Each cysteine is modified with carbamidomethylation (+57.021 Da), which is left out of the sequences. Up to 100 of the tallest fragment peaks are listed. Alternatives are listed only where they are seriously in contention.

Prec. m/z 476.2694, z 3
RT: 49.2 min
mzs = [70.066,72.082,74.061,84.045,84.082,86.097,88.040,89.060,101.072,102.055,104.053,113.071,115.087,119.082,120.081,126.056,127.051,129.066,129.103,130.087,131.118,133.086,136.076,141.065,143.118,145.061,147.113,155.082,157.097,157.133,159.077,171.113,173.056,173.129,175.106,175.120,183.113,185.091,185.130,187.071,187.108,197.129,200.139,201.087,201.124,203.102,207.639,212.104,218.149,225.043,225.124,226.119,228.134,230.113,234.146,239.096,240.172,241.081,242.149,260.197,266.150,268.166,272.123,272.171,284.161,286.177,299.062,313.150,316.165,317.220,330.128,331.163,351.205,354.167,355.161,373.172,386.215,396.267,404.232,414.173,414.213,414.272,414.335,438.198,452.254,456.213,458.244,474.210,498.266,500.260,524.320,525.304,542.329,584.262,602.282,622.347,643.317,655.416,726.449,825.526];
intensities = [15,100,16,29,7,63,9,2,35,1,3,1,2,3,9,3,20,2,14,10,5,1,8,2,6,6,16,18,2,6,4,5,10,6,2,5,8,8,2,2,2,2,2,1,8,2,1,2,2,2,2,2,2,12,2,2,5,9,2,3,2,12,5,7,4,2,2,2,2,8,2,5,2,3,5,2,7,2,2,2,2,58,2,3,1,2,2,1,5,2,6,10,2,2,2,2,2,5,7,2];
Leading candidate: GDVTTQVALQPGLK
Assignment confidence: secure, 99%
Mods: none
Mass error: +2.5 ppm
Cleavages seen: 11 of 13
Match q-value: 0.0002
Protein: Superoxide dismutase (SOD2, A0ABI7Z3P6)
Location: 76-89
Neutral mass: 1425.786 Da
Ion assignments: 70.066 Imm-P, 72.082 Imm-V, 74.061 y(1)(2+), 84.045 Imm-Q-NH3, 84.082 Imm-K-NH3, 86.097 Imm-L/I, 88.040 Imm-D, 101.072 Imm-Q, 129.103 y(1)-H2O, 130.087 y(1)-NH3, 143.118 internal-VA-CO, 145.061 a(2), 147.113 y(1), 155.082 internal-PG, 157.133 internal-AL-CO, 171.113 internal-VA, 173.056 b(2), 173.129 internal-VT-CO, 183.113 internal-VT-H2O, 185.091 internal-TT-H2O, 185.130 internal-AL, 200.139 internal-QV-CO, 201.124 internal-VT, 203.102 internal-TT, 207.639 y(4)(2+), 212.104 internal-TQ-H2O, 226.119 internal-QP, 228.134 internal-QV, 230.113 internal-TQ, 242.149 internal-LQ, 260.197 y(2), 268.166 internal-PGL, 272.123 b(3), 313.150 internal-TTQ-H2O, 317.220 y(3), 331.163 internal-TTQ, 355.161 b(4)-H2O, 373.172 b(4), 414.272 y(4), 456.213 b(5)-H2O, 525.304 y(5)-NH3, 542.329 y(5), 584.262 b(6)-H2O, 602.282 b(6), 655.416 y(6), 726.449 y(7), 825.526 y(8)

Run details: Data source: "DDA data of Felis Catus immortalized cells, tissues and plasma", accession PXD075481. organism=Felis catus. Experimental condition: material: brain tissue; health: healthy. The protease here was trypsin. Tandem mass spectra were obtained on Q Exactive HF by means of HCD fragmentation.